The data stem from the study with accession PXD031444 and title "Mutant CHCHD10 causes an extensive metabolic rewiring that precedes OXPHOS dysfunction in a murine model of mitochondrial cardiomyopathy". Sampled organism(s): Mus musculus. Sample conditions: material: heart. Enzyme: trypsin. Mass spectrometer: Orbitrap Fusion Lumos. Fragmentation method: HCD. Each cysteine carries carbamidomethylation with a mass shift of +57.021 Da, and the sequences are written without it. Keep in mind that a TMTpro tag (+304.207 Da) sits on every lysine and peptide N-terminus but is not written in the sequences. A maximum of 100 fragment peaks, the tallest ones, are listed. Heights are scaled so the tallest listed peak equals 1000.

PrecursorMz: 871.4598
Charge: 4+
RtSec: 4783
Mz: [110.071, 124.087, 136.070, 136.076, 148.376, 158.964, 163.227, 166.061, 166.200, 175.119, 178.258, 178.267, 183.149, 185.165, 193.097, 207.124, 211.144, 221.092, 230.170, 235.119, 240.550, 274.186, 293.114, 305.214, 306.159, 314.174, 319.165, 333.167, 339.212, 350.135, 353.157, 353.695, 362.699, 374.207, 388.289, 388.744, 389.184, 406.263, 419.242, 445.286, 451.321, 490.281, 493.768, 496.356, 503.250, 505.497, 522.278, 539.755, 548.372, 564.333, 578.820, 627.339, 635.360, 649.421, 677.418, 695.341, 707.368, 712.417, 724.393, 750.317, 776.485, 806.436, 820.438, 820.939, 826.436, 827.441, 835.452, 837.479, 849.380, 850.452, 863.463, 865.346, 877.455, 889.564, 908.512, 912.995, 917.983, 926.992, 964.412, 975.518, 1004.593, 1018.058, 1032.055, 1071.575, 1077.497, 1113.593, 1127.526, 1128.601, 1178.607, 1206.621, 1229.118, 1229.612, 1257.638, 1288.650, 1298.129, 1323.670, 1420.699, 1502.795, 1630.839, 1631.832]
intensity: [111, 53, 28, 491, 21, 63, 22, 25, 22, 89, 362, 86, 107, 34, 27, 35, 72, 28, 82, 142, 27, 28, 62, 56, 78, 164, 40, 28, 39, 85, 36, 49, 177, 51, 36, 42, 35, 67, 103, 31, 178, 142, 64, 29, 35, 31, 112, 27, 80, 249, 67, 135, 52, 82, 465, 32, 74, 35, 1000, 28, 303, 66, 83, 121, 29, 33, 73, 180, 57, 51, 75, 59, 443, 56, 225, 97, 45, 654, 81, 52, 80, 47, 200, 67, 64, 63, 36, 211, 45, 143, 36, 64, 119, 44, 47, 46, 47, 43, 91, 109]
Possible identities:
  TTGIVLDSGD[-18.0106]GVTHNVPIYEGYALPHAIMR (40%)
  TTGIVLDS[-18.0106]GDGVTHNVPIYEGYALPHAIMR (25%)
  TTGIVLDSGDGVT[-18.0106]HNVPIYEGYALPHAIMR (20%)
Assignments (top candidate): y1 = 175.119, y2 = 306.159, y3 = 419.242, y4 = 490.281, y5 = 627.339, y5++ = 314.174, y6 = 724.393, y6++ = 362.699, y7 = 837.479, y8 = 908.512, y9 = 1071.575, y10 = 1128.601, y11 = 1257.638, y12 = 1420.699, y14 = 1630.839, b1 = 406.263, b3 = 564.333, b4 = 677.418, b5 = 776.485, b6 = 889.564, b7 = 1004.593, b13 = 1502.795, b14++ = 820.438, b15++ = 877.455, b16++ = 926.992, b17++ = 975.518, b18++ = 1032.055, b19++ = 1113.593, b21++ = 1206.621, b23++ = 1323.670, y6-NH3 = 707.368, b16-H2O++ = 917.983, a4 = 649.421, PI-CO internal = 183.149, GY-CO internal = 193.097, PH-CO internal = 207.124, PI internal = 211.144, GY internal = 221.092, PH internal = 235.119, YE internal = 293.114, YEG internal = 350.135, THN internal = 353.157, PIY internal = 374.207, PIYE internal = 503.250, imm(H) = 110.071, imm(Y) = 136.076, cleaved tag = 305.214, b14++ M+1 = 820.939, y14 M+1 = 1631.832